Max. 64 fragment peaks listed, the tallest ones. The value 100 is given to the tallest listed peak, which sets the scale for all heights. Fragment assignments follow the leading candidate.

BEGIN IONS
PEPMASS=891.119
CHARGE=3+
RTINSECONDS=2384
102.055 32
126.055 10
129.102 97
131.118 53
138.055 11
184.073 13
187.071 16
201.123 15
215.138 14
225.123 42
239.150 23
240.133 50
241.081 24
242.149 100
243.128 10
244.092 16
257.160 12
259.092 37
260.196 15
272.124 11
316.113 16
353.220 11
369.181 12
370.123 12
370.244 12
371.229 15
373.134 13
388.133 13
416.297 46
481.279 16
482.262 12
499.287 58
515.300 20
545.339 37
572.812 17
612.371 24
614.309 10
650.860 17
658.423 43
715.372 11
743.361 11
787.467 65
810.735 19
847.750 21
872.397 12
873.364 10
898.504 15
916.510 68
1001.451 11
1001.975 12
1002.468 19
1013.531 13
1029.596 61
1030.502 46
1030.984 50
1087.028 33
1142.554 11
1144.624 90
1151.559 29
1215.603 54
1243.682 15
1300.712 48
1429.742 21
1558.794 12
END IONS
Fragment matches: 260.196 (y2+ +KI), 416.297 (y3+ +R), 545.339 (y4+ +E), 658.423 (y5+ +L), 787.467 (y6+ +E), 916.510 (y7+ +E), 1029.596 (y8+ +L), 515.300 (y8++), 1144.624 (y9+ +D), 572.812 (y9++), 1243.682 (y10+ +V), 1300.712 (y11+ +G), 650.860 (y11++), 1429.742 (y12+ +E), 715.372 (y12++), 1558.794 (y13+ +E), 1001.975 (y17++), 1087.028 (y19++ +LG), 1151.559 (y20++ +E), 1215.603 (y21++ +K), 810.735 (y21+++), 242.149 (b2+ +IQ), 370.244 (b3+ +K), 499.287 (b4+ +E), 612.371 (b5+ +L), 898.504 (y7-H2O+), 1142.554 (y20-H2O++), 225.123 (b2-NH3+), 353.220 (b3-NH3+), 481.279 (b4-H2O+), 482.262 (b4-NH3+), 187.071 (int. GE), 241.081 (int. EE-H2O), 244.092 (int. GGE), 257.160 (int. QK), 259.092 (int. EE), 272.124 (int. GVD), 316.113 (int. GEE), 370.123 (int. EEE-H2O), 371.229 (int. KEL), 373.134 (int. GGEE), 388.133 (int. EEE), 102.055 (E immonium)
Top hit: IQKELGGEEEEEGVDLEELERKI
ID confidence: high
Next best: none found
Modifications: none; Formula: C113H187N29O45; Bonds covered: 17 of 22

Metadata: Sample: Diaphorina citri. Which protease was used? None; the peptides were measured undigested. The mass spectrometer was Orbitrap Fusion Lumos.